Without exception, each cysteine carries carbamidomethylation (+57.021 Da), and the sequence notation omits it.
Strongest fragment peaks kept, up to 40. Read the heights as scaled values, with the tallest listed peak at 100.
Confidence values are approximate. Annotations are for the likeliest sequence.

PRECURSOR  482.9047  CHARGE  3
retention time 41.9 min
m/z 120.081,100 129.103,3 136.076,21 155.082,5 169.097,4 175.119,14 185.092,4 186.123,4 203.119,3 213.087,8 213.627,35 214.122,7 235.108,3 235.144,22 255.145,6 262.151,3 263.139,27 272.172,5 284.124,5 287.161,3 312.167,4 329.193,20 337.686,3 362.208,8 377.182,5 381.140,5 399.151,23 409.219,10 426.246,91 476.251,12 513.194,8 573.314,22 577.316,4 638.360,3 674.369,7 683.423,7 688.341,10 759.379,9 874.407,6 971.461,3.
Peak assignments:
ion	m/z
y1	175.119
y2	272.172
y3	329.193
y4	426.246
y4(2+)	213.627
y5(2+)	287.161
y9	971.461
b2	263.139
b3	362.208
b4	476.251
y2-17	255.145
y3-17	312.167
y4-17	409.219
a2	235.144
PG internal	155.082
PD-28 internal	185.092
PD internal	213.087
PDA internal	284.124
YVN internal	377.182
PDAD internal	399.151
imm F	120.081
imm Y	136.076
Top candidate: VYVNPDADFPGPR 99%
Mods: none
Chemical formula: C66H95N17O20
Calculated mass: 1445.6939 Da
Matched intensity: 79%
Cleavages seen: 8 of 12
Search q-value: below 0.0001
Source protein: Oxidoreductase (FRAAL5356, Q0REW5)
Residues: 104-116
Order not shown by the fragments: V1-Y2, P5-D8

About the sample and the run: The biological source of the sample is Frankia alni ACN14a. Sample conditions: strain: ACN14a. Peptides were produced with trypsin as the protease. Measured on Q Exactive.